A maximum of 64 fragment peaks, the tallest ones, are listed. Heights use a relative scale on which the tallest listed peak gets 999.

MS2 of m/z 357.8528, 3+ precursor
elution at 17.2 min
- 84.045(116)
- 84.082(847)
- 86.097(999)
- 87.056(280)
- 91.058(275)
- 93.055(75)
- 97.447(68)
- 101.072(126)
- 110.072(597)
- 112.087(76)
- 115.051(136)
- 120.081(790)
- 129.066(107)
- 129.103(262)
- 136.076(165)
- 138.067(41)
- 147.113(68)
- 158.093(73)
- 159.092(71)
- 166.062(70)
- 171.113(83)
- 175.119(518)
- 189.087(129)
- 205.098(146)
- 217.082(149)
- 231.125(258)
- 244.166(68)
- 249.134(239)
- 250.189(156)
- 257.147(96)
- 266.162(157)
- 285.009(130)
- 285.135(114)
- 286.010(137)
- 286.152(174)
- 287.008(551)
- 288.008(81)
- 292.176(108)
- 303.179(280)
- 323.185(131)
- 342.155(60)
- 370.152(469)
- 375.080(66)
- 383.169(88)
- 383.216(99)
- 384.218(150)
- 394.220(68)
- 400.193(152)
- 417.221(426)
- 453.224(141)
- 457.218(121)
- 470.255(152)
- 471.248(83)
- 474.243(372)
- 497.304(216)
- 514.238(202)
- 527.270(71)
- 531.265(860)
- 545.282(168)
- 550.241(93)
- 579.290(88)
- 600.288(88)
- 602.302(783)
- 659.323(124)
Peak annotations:
175.119 y1
303.179 y2
417.221 y3
474.243 y4
531.265 y5
602.302 y6
659.323 y7
266.162 b2
470.255 b4
158.093 y1-NH3
286.152 y2-NH3
400.193 y3-NH3
457.218 y4-NH3
514.238 y5-NH3
249.134 b2-NH3
453.224 b4-NH3
115.051 internal GG
129.066 internal GA
205.098 internal FG
285.135 internal HF
342.155 internal HFG
84.045 immonium Q-NH3
84.082 immonium K-NH3
87.056 immonium N
101.072 immonium Q
110.072 immonium H
112.087 immonium R-NH3
120.081 immonium F
Best hit: KHFGAGGNQR
Assignment confidence: 99%
Explained intensity: 58%; Cleavages seen: 8 of 9; Taxon: Mus musculus; Precursor neutral mass: 1070.537 Da; Order not fixed by the main ion series: K1-H2

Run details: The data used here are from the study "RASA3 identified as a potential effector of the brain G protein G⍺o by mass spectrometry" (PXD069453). The sample was sourced from Mus musculus. The sample: material: whole brain lysate immunoprecipitate; treatment: anti-Gαo IP, GDP; dose: 100 µM nucleotide; extract: gel plug in-gel tryptic digest. Digestion was done with trypsin. The fragmentation method was HCD, and the measurements were made on Q Exactive Plus.